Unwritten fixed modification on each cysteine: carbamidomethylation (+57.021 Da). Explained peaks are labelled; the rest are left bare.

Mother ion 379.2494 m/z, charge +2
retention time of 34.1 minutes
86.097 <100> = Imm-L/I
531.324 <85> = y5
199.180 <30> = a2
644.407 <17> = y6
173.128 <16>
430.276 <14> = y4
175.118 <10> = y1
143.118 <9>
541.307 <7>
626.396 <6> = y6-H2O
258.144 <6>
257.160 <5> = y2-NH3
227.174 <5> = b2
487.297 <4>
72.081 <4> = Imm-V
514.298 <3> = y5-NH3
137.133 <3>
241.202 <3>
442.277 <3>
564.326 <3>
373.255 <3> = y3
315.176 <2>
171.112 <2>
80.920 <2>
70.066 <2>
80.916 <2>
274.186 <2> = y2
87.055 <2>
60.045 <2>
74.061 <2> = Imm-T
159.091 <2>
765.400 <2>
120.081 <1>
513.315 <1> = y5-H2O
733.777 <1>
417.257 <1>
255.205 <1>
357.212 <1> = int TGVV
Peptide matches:
1. ILTGVVR, 99%
PTMs: none | Chemical formula: C34H64N10O9 | Calculated mass: 756.4858 Da | Error: -2.0 ppm | Share of listed intensity explained: 79% | Cleavages seen: 6 of 6 | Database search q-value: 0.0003 | Protein's organism: Schistosoma mansoni | Neutral mass: 756.484 Da | Stretches of unproven order: none
Further peaks fit a co-eluting peptide: SIGLSNFNKR, 3+, precursor 379.21. Ions: b3 258.144, y3 417.257, y4 564.326, y6 765.400

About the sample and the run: Sample from Schistosoma mansoni. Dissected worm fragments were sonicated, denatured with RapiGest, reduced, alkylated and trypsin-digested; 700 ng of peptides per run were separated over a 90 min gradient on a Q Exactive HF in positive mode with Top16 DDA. Enzyme used for proteolysis: trypsin. Instrument = Q Exactive HF.